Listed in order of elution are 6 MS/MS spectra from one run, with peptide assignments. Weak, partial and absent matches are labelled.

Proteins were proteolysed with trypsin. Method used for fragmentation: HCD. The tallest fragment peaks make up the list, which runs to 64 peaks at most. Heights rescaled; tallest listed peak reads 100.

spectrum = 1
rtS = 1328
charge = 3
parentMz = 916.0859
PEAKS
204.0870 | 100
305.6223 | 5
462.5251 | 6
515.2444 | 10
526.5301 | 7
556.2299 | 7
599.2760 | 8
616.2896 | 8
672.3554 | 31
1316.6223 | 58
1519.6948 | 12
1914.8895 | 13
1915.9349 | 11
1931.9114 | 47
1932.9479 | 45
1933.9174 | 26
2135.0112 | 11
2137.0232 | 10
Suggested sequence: unidentified
Measured neutral mass: 2745.236 Da

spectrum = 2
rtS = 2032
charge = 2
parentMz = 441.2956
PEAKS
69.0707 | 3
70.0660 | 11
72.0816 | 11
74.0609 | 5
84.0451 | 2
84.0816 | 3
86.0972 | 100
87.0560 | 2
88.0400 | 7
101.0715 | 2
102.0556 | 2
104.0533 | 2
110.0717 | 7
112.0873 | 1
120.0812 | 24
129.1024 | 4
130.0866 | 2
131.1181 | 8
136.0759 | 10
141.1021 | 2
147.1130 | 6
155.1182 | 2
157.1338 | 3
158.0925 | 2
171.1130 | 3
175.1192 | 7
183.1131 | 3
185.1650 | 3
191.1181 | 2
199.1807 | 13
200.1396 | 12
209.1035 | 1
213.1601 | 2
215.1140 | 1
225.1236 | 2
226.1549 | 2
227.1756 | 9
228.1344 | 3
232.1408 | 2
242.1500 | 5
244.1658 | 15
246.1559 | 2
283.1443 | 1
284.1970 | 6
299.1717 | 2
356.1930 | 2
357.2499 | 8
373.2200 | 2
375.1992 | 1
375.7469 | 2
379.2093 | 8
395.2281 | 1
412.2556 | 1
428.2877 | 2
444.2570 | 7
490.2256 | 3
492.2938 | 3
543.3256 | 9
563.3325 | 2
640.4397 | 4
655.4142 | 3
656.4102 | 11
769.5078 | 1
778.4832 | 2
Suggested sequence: LLGQLLPK
Match probability: 0.80
Could also be: none in contention
Measured neutral mass: 880.577 Da
Annotated peaks: 86.0972: Imm-L/I, 244.1658: y2, 199.1807: a2, 70.0660: Imm-P, 227.1756: b2, 357.2499: y3, 284.1970: b3, 147.1130: y1, 242.1500: int. QL, 129.1024: y1-H2O, 84.0816: Imm-K-NH3, 655.4142: y6, 171.1130: int. LG, 84.0451: Imm-Q-NH3, 226.1549: y2-H2O, 130.0866: y1-NH3, 299.1717: int. LGQ, 101.0715: Imm-Q, 412.2556: b4, 395.2281: b4-NH3

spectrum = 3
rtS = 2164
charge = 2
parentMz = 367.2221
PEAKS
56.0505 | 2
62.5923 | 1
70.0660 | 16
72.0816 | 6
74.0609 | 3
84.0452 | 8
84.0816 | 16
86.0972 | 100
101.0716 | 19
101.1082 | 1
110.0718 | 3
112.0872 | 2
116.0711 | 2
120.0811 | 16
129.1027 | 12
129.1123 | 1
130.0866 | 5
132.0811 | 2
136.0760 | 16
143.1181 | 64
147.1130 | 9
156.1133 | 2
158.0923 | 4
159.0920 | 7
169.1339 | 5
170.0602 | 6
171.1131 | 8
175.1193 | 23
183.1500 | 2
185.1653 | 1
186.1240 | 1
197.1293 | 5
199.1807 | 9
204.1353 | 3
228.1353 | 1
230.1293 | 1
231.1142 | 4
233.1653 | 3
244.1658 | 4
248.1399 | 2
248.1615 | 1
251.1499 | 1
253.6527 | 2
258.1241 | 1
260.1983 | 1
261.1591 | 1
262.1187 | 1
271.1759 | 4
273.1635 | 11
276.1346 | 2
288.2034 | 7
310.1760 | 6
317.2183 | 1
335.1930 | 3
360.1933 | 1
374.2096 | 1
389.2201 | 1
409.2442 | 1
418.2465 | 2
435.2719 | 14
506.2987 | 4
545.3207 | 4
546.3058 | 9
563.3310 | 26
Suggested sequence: unassigned
Measured neutral mass: 732.430 Da

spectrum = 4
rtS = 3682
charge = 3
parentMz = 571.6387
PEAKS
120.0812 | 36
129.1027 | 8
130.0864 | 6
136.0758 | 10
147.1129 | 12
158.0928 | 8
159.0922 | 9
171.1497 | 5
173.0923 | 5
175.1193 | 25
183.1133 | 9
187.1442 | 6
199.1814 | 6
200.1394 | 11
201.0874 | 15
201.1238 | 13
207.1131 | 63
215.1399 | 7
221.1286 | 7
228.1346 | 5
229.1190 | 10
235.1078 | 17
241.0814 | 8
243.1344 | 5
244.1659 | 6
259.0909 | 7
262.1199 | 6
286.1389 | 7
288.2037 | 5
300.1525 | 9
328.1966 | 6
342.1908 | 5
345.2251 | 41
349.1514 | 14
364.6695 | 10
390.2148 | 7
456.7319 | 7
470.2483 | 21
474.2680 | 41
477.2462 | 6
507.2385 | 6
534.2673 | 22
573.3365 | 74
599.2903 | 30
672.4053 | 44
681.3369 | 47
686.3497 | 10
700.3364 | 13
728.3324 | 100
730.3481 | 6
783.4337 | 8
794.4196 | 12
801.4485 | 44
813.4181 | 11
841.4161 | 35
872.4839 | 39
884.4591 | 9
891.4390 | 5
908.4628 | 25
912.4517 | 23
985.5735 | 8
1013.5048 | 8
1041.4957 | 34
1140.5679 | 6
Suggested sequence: unassigned
Measured neutral mass: 1711.894 Da
A peptide near this m/z would explain some peaks: SFNIFGSGWK/2 at m/z 571.79, with 147.1129: y1, 235.1078: b2, 349.1514: b3, 390.2148: y3, 477.2462: y4, 534.2673: y5, 681.3369: y6, 794.4196: y7, 908.4628: y8

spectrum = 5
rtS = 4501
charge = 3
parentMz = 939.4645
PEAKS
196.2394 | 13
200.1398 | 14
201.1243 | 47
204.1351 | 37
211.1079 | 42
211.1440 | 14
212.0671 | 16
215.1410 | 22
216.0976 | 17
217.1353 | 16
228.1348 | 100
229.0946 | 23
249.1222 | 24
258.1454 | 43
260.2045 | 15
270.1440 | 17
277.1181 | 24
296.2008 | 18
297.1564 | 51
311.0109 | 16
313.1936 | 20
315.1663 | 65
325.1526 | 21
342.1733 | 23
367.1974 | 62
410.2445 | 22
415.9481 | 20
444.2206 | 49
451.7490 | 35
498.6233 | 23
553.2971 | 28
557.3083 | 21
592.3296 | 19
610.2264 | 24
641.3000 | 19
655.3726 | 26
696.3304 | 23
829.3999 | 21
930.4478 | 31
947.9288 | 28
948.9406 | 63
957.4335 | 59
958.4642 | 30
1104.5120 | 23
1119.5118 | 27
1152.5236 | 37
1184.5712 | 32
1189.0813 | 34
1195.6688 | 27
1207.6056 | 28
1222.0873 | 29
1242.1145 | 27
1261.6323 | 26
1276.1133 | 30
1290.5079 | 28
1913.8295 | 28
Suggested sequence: no peptide assigned
Measured neutral mass: 2815.372 Da

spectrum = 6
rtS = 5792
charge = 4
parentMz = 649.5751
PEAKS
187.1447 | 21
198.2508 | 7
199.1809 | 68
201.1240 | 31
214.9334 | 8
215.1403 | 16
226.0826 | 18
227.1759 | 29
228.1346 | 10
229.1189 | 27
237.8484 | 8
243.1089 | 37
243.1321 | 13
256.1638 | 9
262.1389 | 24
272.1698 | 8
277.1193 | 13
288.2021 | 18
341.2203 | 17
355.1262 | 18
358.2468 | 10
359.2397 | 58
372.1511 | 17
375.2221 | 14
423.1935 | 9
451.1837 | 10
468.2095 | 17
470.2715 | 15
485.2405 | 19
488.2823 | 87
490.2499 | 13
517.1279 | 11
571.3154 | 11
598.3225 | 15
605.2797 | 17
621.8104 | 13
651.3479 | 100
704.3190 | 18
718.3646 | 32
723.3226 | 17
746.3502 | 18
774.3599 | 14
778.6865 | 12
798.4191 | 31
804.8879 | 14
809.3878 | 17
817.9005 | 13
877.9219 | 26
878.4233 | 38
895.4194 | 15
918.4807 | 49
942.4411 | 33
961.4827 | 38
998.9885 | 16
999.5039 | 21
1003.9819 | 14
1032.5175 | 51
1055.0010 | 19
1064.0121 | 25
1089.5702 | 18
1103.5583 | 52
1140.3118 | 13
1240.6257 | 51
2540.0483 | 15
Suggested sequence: not identified
Measured neutral mass: 2594.271 Da
A peptide near this m/z would explain some peaks: LLNQELEFETHHAAYFYEAIR/4 at m/z 649.32, with 227.1759: b2, 288.2021: y2, 341.2203: b3, 359.2397: y3, 488.2823: y4, 598.3225: b5, 651.3479: y5, 798.4191: y6, 961.4827: y7, 1032.5175: y8, 1103.5583: y9